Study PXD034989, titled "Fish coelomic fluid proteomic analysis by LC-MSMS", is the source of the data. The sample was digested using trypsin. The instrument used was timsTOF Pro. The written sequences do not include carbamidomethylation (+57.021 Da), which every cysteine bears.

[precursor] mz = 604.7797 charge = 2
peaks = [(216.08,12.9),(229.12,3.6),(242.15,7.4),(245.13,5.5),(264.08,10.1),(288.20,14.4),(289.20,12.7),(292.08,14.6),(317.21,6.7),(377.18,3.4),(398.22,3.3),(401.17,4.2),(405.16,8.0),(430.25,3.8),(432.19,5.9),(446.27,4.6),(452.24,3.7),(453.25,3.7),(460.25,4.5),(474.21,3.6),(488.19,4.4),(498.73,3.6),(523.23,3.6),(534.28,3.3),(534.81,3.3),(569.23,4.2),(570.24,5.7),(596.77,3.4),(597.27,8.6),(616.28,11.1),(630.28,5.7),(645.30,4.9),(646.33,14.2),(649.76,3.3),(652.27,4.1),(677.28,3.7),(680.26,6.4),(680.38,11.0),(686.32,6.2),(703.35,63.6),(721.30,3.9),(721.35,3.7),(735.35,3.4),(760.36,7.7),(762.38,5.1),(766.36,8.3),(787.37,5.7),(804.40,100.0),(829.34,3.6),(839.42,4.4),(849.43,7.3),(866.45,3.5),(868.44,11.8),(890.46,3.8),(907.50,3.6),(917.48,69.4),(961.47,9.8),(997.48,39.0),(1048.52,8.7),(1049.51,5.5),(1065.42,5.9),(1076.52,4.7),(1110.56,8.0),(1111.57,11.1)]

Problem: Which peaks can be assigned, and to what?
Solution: internal DI at 229.12, a2 at 264.08, y2 at 288.20, b2 at 292.08, b3 at 405.16, y4 at 460.25, b4-18 at 488.19, y5 at 646.33, y6-17 at 686.32, y6 at 703.35, y7-17 at 787.37, y7 at 804.40, y8 at 917.48, y9 at 1048.52

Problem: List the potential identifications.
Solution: CMITGWGDIR (99%)

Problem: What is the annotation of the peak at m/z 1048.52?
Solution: Ion: y9. m/z: 1048.52. Corresponds to the last 9 residues (MITGWGDIR), charge 1+.

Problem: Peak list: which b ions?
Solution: b2 and b3.

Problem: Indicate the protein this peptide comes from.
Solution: Serine protease 33 (zgc:92313, A0A6P6L376, Carassius auratus), residues 158 to 167 (shared; other genes: 3).